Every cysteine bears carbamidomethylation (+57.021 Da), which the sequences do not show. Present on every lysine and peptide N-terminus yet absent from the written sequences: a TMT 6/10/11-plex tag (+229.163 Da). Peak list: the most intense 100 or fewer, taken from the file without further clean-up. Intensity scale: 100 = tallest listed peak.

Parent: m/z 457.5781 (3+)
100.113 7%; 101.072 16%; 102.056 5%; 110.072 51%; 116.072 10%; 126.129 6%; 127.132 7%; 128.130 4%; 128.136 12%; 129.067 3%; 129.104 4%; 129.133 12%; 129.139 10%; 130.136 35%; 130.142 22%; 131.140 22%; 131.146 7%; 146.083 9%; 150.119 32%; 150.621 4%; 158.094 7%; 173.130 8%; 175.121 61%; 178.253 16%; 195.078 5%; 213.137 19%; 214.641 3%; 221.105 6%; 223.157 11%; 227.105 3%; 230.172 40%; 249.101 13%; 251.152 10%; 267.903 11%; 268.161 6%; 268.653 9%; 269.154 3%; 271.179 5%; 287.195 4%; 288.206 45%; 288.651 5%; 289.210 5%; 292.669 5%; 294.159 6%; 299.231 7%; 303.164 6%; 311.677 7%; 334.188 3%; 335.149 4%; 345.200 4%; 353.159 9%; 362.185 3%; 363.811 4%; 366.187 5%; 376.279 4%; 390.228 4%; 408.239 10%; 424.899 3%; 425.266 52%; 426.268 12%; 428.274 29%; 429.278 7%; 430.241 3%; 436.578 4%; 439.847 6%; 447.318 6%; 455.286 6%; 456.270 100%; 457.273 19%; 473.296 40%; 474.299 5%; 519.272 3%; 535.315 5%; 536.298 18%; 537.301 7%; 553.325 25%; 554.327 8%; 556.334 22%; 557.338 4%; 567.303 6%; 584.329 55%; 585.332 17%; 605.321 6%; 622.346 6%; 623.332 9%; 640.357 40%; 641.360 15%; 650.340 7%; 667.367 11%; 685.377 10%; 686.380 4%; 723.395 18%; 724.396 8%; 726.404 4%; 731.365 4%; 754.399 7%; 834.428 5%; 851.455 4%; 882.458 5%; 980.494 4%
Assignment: PEQM(ox)SQHIR
Probability correct: 99%
Mods: oxidation on M4
Mass error: +10.9 ppm
Explained intensity: 67%
Bond coverage: 6 of 8
Species: Desulfitobacterium hafniense
Observed mass: 1369.712 Da
Ions assigned: 101.07 = Q immonium; 102.06 = E immonium; 110.07 = H immonium; 126.13 = reporter ion; 127.13 = reporter ion; 128.13 = reporter ion; 128.14 = reporter ion; 129.13 = reporter ion; 129.14 = reporter ion; 130.14 = reporter ion; 130.14 = reporter ion; 131.14 = reporter ion; 131.15 = reporter ion; 158.09 = y1-NH3; 175.12 = y1; 213.14 = y3++; 223.16 = int HI-CO; 230.17 = whole tag; 251.15 = int HI; 268.65 = y4-NH3++; 269.15 = y4-NH3++ isotope; 271.18 = y2-NH3; 288.21 = y2; 289.21 = y2 isotope; 299.23 = a1; 311.68 = y5-H2O++; 335.15 = int SQH-H2O; 353.16 = int SQH; 408.24 = y3-NH3; 425.27 = y3; 426.27 = y3 isotope; 428.27 = a2; 429.28 = a2 isotope; 535.32 = y4-H2O; 536.30 = y4-NH3; 537.30 = y4-NH3 isotope; 553.33 = y4; 554.33 = y4 isotope; 556.33 = a3; 557.34 = a3 isotope; 567.30 = b3-NH3; 584.33 = b3; 585.33 = b3 isotope; 622.35 = y5-H2O; 623.33 = y5-NH3; 640.36 = y5; 641.36 = y5 isotope; 667.37 = b4-CH4SO; 723.40 = y6-CH4SO; 724.40 = y6-CH4SO isotope; 731.37 = b4; 754.40 = b5-CH4SO; 851.46 = y7-CH4SO; 882.46 = b6-CH4SO; 980.49 = y8-CH4SO

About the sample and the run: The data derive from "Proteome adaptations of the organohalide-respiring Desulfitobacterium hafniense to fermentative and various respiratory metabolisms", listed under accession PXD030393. Organism: Desulfitobacterium hafniense DCB-2. Sample conditions: strain: DCB-2; material: cells; extract: OFF-Gel peptide fraction; fraction: 10. The digestion used trypsin. Peptides were fragmented with HCD and the spectra were recorded on Orbitrap Fusion Lumos.